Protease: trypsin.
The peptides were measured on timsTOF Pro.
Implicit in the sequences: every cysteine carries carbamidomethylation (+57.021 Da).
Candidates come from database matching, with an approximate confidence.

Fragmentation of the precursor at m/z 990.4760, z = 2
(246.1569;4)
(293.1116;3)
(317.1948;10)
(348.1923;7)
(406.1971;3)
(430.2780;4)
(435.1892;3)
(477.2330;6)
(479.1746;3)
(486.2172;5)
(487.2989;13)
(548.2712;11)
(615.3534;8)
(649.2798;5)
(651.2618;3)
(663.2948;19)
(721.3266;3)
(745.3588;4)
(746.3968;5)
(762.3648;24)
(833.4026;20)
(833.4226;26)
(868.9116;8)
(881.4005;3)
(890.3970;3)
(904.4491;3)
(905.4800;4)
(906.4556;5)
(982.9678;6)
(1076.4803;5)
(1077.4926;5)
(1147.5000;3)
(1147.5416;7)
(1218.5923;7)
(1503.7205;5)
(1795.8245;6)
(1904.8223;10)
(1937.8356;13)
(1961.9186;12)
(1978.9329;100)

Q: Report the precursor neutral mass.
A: Mass (neutral) 1978.937 Da, computed as (m/z − 1.00728) × 2.

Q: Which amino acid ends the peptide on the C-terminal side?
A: R, that is, arginine.

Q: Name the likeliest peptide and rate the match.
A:
* AIYEADVADQASMQGLAAR [very strong, 99%]

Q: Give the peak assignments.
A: y2 (246.1569), internal-YE (293.1116), y3 (317.1948), b3 (348.1923), internal-IYE (406.1971), y4 (430.2780), b4 (477.2330), internal-YEAD (479.1746), y5 (487.2989), b5 (548.2712), y6 (615.3534), b6 (663.2948), y7 (746.3968), b7 (762.3648), b8 (833.4026), y8 (833.4226), y9 (904.4491), b10 (1076.4803), b10 isotope (1077.4926), b11 (1147.5416), y12 (1218.5923), y15 (1503.7205), y17 (1795.8245)

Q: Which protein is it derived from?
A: NAD-dependent epimerase/dehydratase (Amuc_0069, B2ULC5), residues 45 to 63.

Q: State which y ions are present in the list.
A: y2, y3, y4, y5, y6, y7, y8, y9, y12, y15 and y17.